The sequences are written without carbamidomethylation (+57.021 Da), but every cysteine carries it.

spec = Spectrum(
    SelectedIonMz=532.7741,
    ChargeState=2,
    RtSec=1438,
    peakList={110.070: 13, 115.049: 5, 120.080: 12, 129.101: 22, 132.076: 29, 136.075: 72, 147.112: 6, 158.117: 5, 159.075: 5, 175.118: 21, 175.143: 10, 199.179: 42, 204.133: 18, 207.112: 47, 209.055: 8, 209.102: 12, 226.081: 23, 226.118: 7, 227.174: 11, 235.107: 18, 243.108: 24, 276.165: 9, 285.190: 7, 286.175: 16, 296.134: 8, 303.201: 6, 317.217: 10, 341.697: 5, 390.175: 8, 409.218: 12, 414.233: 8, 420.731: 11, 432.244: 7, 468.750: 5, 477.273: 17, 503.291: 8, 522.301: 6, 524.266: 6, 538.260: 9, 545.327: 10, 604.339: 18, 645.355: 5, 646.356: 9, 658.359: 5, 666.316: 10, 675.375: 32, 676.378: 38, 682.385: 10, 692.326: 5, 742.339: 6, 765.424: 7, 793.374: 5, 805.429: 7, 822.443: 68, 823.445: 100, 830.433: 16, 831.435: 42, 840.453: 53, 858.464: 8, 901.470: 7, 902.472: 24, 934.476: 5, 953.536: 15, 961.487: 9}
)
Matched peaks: 175.118 is y1; 503.291 is y4; 604.339 is y5; 675.375 is y6; 822.443 is y7; 243.108 is b2; 390.175 is b3; 226.081 is b2-17; 524.266 is prec-17^2; 120.080 is imm(F)
Proposed peptide: NQFATNTIR
ID confidence: secure, 99%
Modifications: none
Chemical formula: C45H73N15O15
Monoisotopic mass: 1063.5411 Da
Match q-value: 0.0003
Protein: non-specific protein-tyrosine kinase (wzc, A5FN22)
Position in protein: 281-289
Protein's organism: Flavobacterium johnsoniae
Observed mass: 1063.534 Da
Residues whose order the peaks leave open: N1-Q2, N6-I8
Apparently also in the isolation window: YAGQDNVLGK, 2+, precursor 532.77. Ions: 147.112 is y1; 204.133 is y2; 235.107 is b2; 317.217 is y3; 645.355 is y6; 830.433 is y8; 901.470 is y9

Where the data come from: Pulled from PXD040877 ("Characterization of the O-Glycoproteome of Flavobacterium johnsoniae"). Sample origin: Flavobacterium johnsoniae UW101. Experimental condition: strain: UW101; material: soluble fraction; extract: SDS-PAGE gel bands, trypsin digest. Digest: trypsin. Run on Orbitrap Fusion Lumos.